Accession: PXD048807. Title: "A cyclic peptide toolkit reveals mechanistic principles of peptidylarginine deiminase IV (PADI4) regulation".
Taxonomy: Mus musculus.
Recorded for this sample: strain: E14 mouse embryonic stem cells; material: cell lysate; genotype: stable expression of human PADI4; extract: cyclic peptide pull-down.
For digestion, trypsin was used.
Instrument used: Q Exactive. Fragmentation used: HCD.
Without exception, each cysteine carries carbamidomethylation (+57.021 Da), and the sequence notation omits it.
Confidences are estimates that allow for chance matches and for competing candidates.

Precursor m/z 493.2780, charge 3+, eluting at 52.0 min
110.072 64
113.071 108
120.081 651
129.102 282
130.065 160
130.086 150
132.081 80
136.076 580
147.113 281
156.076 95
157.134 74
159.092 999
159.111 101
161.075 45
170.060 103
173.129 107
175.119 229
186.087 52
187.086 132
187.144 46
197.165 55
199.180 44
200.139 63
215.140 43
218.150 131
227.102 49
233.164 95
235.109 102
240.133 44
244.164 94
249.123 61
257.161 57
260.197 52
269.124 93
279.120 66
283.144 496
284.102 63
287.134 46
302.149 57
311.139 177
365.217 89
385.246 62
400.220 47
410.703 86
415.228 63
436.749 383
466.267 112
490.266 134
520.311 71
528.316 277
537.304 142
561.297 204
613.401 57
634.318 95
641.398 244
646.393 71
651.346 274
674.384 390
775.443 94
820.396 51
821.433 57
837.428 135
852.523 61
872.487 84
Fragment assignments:
147.113: y1 +K
218.150: y2 +A
365.217: y3 +F
466.267: y4 +T
537.304: y5 +A
651.346: y6 +N
837.428: y7 +W
257.161: b2 +KQ
415.228: b4 +SA
528.316: b5 +L
641.398: b6 +L
129.102: y1-H2O
130.086: y1-NH3
200.139: y2-H2O
634.318: y6-NH3
820.396: y7-NH3
410.703: y7-NH3 2+
240.133: b2-NH3
120.081: b2-H2O 2+
613.401: a6
186.087: int. NA
249.123: int. TF
269.124: int. QSA-H2O
287.134: int. QSA
385.246: int. SALL
400.220: int. QSAL
159.092: imm(W)
Sequence: KQSALLWNATFAK
Probability: 99%
Monoisotopic mass: 1476.8089 Da | Error: +2.2 ppm | Matched intensity: 49% | Measured neutral mass: 1476.812 Da | Order not shown by the fragments: K1-Q2, S3-A4